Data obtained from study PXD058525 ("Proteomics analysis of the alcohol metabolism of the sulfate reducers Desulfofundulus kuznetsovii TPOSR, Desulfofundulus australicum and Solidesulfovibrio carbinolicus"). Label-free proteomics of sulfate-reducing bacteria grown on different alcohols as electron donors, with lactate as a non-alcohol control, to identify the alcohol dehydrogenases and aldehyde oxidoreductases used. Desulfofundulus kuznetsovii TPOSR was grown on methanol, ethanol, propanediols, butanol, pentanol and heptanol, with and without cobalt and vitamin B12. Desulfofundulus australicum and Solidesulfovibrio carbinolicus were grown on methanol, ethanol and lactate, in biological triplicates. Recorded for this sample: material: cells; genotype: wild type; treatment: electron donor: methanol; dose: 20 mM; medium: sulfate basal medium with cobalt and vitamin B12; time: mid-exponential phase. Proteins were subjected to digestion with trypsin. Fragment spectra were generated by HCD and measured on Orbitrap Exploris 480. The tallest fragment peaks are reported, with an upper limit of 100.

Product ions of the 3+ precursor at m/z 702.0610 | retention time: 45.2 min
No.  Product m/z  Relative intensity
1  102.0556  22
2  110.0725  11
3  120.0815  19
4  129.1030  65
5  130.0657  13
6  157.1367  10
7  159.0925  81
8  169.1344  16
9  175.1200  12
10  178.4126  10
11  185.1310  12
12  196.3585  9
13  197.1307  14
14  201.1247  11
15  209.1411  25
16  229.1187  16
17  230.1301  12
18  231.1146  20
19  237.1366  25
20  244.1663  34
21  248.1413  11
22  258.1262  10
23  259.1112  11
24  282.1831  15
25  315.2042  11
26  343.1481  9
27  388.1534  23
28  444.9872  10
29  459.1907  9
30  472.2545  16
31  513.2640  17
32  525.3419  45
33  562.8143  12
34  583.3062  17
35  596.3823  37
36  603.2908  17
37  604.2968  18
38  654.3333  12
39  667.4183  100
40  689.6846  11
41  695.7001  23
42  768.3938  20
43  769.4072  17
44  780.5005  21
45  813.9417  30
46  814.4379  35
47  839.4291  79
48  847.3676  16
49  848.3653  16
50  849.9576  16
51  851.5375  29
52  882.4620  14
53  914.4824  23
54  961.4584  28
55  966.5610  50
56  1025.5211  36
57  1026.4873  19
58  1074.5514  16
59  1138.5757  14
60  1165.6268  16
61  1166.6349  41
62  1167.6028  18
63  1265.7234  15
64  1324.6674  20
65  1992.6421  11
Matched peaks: y2 (244.1663), y3 (315.2042), y5 (525.3419), y6 (596.3823), y7 (667.4183), y8 (780.5005), y9 (851.5375), y10 (966.5610), y12 (1265.7234), b5 (583.3062), b7 (768.3938), b8 (839.4291), b9 (1025.5211), b9(2+) (513.2640), b10 (1138.5757), b12 (1324.6674), y1-H2O (129.1030), internal-AI (185.1310), internal-DI-CO (201.1247), internal-DI (229.1187), internal-AW-CO (230.1301), internal-AW (258.1262), internal-API (282.1831), imm(E) (102.0556), imm(W) (159.0925)
Sequence: KPEDIGQAWLDAIAAPIAPK (prob. 0.99)
Calculated monoisotopic mass: 2103.1364 Da
Error: +11.7 ppm
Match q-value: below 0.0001
Measured neutral mass: 2103.161 Da
Order taken from the database: K1-I5, G6-Q7, P16-I17, P19-K20